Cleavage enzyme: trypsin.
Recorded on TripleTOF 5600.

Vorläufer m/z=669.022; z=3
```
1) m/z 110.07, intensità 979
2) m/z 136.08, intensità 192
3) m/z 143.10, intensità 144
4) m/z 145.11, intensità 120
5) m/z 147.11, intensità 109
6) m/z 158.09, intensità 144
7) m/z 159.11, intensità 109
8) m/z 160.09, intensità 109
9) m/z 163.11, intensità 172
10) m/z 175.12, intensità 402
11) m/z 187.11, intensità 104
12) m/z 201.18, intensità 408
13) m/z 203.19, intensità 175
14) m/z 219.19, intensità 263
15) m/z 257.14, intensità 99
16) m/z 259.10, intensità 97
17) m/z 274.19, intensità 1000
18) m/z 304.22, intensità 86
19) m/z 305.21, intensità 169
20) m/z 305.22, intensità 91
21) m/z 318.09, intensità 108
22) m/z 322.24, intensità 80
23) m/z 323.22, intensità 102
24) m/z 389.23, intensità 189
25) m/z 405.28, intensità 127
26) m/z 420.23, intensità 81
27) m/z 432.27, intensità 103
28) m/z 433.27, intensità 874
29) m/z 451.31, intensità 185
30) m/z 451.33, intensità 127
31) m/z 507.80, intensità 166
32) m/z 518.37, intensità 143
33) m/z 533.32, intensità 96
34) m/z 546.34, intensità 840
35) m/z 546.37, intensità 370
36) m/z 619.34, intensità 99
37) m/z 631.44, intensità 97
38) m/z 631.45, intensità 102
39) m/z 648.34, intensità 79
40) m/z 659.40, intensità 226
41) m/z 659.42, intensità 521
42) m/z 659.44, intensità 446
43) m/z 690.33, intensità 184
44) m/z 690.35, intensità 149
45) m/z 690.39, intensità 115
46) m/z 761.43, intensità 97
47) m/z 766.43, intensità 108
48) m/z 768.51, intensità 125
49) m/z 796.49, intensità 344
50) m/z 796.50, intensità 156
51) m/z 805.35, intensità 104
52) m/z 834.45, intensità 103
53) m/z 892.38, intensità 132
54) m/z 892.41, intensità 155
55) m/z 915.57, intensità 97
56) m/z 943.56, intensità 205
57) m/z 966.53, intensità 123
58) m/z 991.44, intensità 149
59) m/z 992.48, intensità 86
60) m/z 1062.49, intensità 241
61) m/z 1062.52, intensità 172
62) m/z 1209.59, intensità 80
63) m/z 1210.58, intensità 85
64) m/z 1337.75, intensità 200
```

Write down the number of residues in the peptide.
Number of residues: 15.

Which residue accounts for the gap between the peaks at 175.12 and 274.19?
Peak-to-peak difference 99.07; matches valine (V), residue mass 99.07.

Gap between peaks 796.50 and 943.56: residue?
Observed 147.06, residue mass 147.07, matched to phenylalanine (F).

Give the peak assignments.
* 175.12 = y1 +R
* 274.19 = y2 +V
* 690.35 = y6
* 892.41 = y8 +SD
* 1062.52 = y10 +AV
* 1209.59 = y11 +F
* 433.27 = b1 +(+304.21)-Q
* 659.44 = b3 +LL
* 796.50 = b4 +H
* 943.56 = b5 +F
* 507.80 = b6^2 +A
* 158.09 = y1-17
* 405.28 = a1
* 518.37 = a2
* 631.45 = a3
* 768.51 = a4
* 915.57 = a5
* 110.07 = imm H

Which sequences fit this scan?
(+304.21)-QLLHFAVSDVSDDVR
Confidence in the match: 0.99

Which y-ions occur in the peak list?
y1, y2, y6, y8, y10 and y11.

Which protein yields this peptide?
26S proteasome non-ATPase regulatory subunit 1 homolog (Ahy_B03g062436, A0A444ZUD7), residues 640 to 654; the same sequence is also encoded elsewhere (other genes: 1).

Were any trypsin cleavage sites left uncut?
It has none.

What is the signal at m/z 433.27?
The peak at m/z 433.27 comes from b1, that is, the first residue (Q), charge 1+.